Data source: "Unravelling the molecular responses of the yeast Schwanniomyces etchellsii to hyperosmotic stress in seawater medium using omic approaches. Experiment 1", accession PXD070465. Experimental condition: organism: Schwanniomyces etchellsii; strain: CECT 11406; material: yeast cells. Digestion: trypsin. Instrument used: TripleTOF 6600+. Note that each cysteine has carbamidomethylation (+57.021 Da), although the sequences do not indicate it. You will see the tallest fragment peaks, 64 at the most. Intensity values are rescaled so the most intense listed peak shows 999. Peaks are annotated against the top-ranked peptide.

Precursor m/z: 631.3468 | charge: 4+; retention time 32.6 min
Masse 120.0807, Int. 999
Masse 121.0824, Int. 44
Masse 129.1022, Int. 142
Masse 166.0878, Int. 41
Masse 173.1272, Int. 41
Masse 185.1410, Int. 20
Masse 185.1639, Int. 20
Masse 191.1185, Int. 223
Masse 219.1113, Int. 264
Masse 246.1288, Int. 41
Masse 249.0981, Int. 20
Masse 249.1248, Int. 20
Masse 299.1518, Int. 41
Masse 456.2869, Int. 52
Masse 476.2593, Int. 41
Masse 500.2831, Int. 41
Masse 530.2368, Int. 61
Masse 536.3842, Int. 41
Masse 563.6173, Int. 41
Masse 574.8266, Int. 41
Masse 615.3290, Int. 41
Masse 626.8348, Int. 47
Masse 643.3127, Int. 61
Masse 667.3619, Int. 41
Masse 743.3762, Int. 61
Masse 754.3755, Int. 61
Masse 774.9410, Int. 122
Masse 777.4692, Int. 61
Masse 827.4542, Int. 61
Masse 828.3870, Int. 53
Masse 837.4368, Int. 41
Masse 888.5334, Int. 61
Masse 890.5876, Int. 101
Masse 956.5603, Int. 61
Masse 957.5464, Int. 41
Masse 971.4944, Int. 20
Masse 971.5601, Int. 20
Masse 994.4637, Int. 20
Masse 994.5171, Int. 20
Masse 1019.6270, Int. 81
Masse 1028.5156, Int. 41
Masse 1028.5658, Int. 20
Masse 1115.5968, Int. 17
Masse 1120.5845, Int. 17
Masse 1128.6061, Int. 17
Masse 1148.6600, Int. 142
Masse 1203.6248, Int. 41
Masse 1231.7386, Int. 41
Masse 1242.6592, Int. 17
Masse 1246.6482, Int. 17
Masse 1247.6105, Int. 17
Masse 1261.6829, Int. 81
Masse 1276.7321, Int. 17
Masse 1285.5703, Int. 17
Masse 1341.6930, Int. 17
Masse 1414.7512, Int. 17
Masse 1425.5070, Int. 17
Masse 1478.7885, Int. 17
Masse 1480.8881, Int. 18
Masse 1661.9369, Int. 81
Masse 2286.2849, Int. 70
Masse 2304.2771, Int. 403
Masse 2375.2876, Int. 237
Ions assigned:
120.08: imm. F
121.08: imm. F M+1
129.10: y(1)-H2O+
191.12: a(2)+
219.11: b(2)+
249.12: internal TF
574.83: y(9)++
626.83: precursor-H2O++++
743.38: b(14)-H2O++
774.94: y(13)++
890.59: y(7)+
956.56: y(16)++
994.52: b(18)++
1019.63: y(8)+
1115.60: b(20)-H2O++
1148.66: y(9)+
1246.65: b(12)+
1276.73: y(10)+
1661.94: y(14)+
2286.28: y(20)-H2O+
2304.28: y(20)+
2375.29: y(21)+
Best hit: FAGSTFHLIANSKEEIIEFLKK (0.90)
Mods: none
Chemical formula: C118H184N28O33
Mass error: +0.0 ppm
Matched intensity: 69%
Observed mass: 2521.358 Da
Order not shown by the fragments: G3-F6, H7-L8, A10-S12, I16-E18, F19-K22